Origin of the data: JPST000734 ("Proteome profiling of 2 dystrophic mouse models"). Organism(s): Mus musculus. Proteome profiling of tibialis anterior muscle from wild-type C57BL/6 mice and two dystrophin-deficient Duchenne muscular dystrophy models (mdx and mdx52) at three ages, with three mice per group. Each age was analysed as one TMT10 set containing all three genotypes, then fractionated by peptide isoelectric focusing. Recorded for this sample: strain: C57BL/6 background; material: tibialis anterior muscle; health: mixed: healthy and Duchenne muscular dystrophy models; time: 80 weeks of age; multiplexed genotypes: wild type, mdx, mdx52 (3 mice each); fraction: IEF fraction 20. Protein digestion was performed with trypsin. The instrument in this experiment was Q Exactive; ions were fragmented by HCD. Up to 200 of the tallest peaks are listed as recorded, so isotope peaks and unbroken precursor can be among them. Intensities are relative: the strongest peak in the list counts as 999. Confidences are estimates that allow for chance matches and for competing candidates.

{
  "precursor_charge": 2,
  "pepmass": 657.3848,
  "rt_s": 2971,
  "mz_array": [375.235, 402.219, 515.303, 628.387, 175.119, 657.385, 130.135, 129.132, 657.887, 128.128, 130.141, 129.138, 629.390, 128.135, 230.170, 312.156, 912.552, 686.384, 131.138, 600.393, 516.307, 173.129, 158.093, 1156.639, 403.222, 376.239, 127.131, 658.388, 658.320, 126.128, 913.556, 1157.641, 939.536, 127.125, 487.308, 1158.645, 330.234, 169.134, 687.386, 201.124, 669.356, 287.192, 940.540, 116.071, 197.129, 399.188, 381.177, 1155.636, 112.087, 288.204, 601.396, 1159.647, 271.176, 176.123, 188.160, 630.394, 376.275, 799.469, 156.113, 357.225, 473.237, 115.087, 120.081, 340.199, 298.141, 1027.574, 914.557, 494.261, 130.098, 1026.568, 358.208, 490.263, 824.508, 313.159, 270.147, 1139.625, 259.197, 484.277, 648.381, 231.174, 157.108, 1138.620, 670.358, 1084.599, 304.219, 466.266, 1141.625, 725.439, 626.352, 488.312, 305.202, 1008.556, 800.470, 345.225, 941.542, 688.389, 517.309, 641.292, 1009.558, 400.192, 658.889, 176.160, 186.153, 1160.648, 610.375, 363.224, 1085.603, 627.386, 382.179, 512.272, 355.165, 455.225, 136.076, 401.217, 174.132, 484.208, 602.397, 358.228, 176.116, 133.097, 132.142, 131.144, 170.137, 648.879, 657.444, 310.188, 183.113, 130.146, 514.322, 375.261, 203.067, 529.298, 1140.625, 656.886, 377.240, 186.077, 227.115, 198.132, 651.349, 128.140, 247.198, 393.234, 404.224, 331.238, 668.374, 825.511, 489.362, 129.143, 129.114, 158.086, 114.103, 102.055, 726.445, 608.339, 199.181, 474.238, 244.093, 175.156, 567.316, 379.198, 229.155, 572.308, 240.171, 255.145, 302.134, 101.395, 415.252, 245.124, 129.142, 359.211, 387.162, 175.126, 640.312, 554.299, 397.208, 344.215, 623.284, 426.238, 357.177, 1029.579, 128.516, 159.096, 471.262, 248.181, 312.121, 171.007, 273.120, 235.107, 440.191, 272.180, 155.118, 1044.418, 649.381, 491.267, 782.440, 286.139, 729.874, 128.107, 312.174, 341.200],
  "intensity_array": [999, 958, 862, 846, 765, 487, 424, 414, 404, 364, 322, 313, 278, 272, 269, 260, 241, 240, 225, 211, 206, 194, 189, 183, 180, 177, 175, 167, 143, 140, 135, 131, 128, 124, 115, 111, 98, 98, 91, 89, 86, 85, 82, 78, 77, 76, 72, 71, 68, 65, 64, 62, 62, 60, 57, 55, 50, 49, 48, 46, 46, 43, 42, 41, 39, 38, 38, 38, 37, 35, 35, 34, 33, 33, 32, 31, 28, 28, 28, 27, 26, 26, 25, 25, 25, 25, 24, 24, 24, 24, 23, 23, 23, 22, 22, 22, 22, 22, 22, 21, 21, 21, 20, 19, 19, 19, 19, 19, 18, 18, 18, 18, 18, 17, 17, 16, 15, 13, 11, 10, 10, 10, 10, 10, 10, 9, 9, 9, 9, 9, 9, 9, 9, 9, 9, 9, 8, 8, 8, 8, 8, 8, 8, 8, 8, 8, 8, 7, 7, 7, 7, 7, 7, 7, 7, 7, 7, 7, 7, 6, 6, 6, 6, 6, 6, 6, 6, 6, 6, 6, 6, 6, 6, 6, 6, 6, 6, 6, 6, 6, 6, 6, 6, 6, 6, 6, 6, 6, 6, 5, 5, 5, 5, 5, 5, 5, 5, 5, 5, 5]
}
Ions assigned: y3 at 375.235; b2 at 402.219; b3 at 515.303; b4 at 628.387; y1 at 175.119; precursor++ at 657.385; tag reporter at 130.135; tag reporter at 129.132; precursor++ iso1 at 657.887; tag reporter at 128.128; tag reporter at 130.141; tag reporter at 129.138; b4 iso1 at 629.390; tag reporter at 128.135; whole tag at 230.170; int(PVD) at 312.156; y8 at 912.552; y6 at 686.384; tag reporter at 131.138; a4 at 600.393; b3 iso1 at 516.307; int(SL-CO) at 173.129; y1-NH3 at 158.093; b2 iso1 at 403.222; y3 iso1 at 376.239; tag reporter at 127.131; precursor++ iso2 at 658.388; tag reporter at 126.128; y8 iso1 at 913.556; b7 at 939.536; tag reporter at 127.125; a3 at 487.308; int(PV-CO) at 169.134; y6 iso1 at 687.386; int(SL) at 201.124; y6-NH3 at 669.356; b1 at 287.192; b7 iso1 at 940.540; int(PV) at 197.129; int(PVDS) at 399.188; imm(R-NH3) at 112.087; y2 at 288.204; a4 iso1 at 601.396; y2-NH3 at 271.176; b4 iso2 at 630.394; y7 at 799.469; y3-H2O at 357.225; y4-NH3 at 473.237; y9 at 1027.574; y8 iso2 at 914.557; b8 at 1026.568; y3-NH3 at 358.208; y4 at 490.263; b6 at 824.508; int(PVD) iso1 at 313.159; a1 at 259.197; precursor-H2O++ at 648.381; whole tag iso1 at 231.174; y1-H2O at 157.108; y6-NH3 iso1 at 670.358; b5 at 725.439; a3 iso1 at 488.312; b8-H2O at 1008.556; y7 iso1 at 800.470; b7 iso2 at 941.542; y6 iso2 at 688.389; b3 iso2 at 517.309; b8-H2O iso1 at 1009.558; int(PVDS) iso1 at 400.192; precursor++ iso3 at 658.889; b4-H2O at 610.375; int(PVDSL) at 512.272; int(SL-CO) iso1 at 174.132; a4 iso2 at 602.397; y3-H2O iso1 at 358.228; tag reporter iso1 at 132.142; tag reporter at 131.144; int(PV-CO) iso1 at 170.137; precursor-H2O++ iso1 at 648.879; int(SL-H2O) at 183.113; tag reporter at 130.146; int(DS) at 203.067; y3 iso2 at 377.240; int(PV) iso1 at 198.132; tag reporter at 128.140; b2 iso2 at 404.224; y6-H2O at 668.374; b6 iso1 at 825.511; tag reporter at 129.143; imm(R) at 129.114; b5 iso1 at 726.445; y4-NH3 iso1 at 474.238; y5-NH3 at 572.308; int(VDS) at 302.134; tag reporter at 129.142; y3-NH3 iso1 at 359.211; y1-NH3 iso1 at 159.096; y2-NH3 iso1 at 272.180; precursor-H2O++ iso2 at 649.381; y4 iso1 at 491.267; y7-NH3 at 782.440
Match: (tmt)-GDLIPVDSLR
Confidence: very strong
Other candidates: none in contention
Mods: a TMT 6/10/11-plex tag on the N-terminus | Mass error: -0.2 ppm | Matched intensity: 85% | From protein: Gasdermin-D (Gsdmd, Q9D8T2) | Location: 21-30 | Observed mass: 1312.755 Da | Order taken from the database: none